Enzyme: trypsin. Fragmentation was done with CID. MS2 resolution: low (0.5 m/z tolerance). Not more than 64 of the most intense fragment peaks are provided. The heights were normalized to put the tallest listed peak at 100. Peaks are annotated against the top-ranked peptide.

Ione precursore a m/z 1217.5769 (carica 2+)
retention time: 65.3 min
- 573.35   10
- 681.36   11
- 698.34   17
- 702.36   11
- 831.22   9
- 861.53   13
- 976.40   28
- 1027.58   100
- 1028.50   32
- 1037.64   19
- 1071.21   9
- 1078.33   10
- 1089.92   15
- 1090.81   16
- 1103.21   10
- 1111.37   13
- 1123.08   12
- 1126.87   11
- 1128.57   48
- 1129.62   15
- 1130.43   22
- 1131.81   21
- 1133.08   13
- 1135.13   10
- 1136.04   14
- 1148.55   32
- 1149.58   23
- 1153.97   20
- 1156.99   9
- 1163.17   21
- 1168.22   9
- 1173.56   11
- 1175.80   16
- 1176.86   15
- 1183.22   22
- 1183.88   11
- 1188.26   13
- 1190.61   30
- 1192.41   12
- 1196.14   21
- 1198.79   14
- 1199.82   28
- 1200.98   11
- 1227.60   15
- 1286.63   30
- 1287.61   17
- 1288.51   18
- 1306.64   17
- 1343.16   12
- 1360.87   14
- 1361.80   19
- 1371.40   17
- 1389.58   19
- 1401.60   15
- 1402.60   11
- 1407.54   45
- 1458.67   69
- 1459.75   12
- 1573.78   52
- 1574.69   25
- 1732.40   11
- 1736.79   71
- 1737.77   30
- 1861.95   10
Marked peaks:
  573.35 y5+
  681.36 b6-NH3+
  698.34 b6+
  702.36 y6+
  861.53 b7+
  976.40 b8+
  1027.58 y9+
  1028.50 y9+ M+1
  1128.57 y10+
  1129.62 y10+ M+1
  1130.43 b10-H2O+
  1148.55 b10+
  1149.58 b10+ M+1
  1286.63 y12+
  1287.61 y12+ M+1
  1288.51 b12-H2O+
  1306.64 b12+
  1389.58 b13-H2O+
  1401.60 y13+
  1402.60 y13+ M+1
  1407.54 b13+
  1458.67 y14+
  1459.75 y14+ M+1
  1573.78 y15+
  1574.69 y15+ M+1
  1736.79 y16+
  1737.77 y16+ M+1
  1861.95 b17+
Hits:
1. LDQLDIYDGDASTPVEETVEPK, confident
Theoretical neutral mass: 2433.1435 Da
Precursor mass error: -1.7 ppm
Intensity explained: 60%
Bond coverage: 9 of 21
Order not shown by the fragments: L1-I6, A11-S12, P14-E16, T18-K22